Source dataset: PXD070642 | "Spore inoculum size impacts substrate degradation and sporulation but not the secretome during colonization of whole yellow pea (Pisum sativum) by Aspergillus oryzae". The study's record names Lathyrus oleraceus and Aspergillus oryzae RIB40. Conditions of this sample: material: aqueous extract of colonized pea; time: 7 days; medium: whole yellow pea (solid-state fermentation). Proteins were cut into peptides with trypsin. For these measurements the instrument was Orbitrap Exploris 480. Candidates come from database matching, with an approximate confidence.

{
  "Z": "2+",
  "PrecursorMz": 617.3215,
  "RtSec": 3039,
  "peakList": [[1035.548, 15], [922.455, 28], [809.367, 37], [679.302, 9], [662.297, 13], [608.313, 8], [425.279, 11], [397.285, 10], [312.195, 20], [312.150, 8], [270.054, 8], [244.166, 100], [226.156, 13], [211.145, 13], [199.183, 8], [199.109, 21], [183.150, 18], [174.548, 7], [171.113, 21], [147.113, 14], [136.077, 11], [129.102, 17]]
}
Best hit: TPILFDSTDPK
Conf.: 99%
Calculated mass: 1232.6289 Da
Matched intensity: 88%
Cleavages seen: 6 of 10
Protein: alpha-glucosidase (AO090026000111, Q2UFQ9)
Protein's organism: Aspergillus oryzae
Order not fixed by the main ion series: T1-P2, D6-D9
Marked peaks: 129.10 [y1-H2O]; 147.11 [y1]; 171.11 [a2]; 183.15 [internal-PI-CO]; 199.11 [b2]; 211.15 [internal-PI]; 226.16 [y2-H2O]; 244.17 [y2]; 312.20 [b3]; 397.29 [a4]; 425.28 [b4]; 608.31 [precursor-H2O 2+]; 662.30 [y6]; 809.37 [y7]; 922.46 [y8]; 1035.55 [y9]